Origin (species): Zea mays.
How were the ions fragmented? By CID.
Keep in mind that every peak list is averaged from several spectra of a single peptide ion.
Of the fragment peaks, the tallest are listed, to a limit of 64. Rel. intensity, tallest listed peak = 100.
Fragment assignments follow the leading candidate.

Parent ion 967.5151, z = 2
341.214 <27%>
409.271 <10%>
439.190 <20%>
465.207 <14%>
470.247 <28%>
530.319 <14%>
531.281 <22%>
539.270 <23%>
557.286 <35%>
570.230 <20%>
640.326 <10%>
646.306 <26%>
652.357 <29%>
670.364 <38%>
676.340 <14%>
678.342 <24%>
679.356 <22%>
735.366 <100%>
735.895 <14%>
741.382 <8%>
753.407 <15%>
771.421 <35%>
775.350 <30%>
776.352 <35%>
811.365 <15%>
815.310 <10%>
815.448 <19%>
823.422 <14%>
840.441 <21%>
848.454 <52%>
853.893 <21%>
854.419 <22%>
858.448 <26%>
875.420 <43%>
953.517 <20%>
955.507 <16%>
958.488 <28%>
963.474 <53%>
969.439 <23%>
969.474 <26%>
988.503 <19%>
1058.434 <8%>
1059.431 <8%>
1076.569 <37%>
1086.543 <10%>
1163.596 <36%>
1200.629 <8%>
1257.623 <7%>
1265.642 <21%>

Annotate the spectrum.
{"y(4)": 531.28, "y(5)": 678.34, "y(6)": 735.37, "y(7)": 848.45, "y(8)": 963.47, "y(9)": 1076.57, "y(10)": 1163.60, "y(15)^2": 854.42, "b(3)": 341.21, "b(4)": 470.25, "b(5)": 557.29, "b(6)": 670.36, "b(7)": 771.42, "b(8)": 858.45, "b(10)": 1086.54, "b(5)-H2O": 539.27, "b(6)-H2O": 652.36, "b(7)-H2O": 753.41, "b(8)-H2O": 840.44, "b(9)-H2O": 953.52, "p-H2O^2": 958.49}

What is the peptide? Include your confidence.
IINESLTSLDLGFNEIR (confident)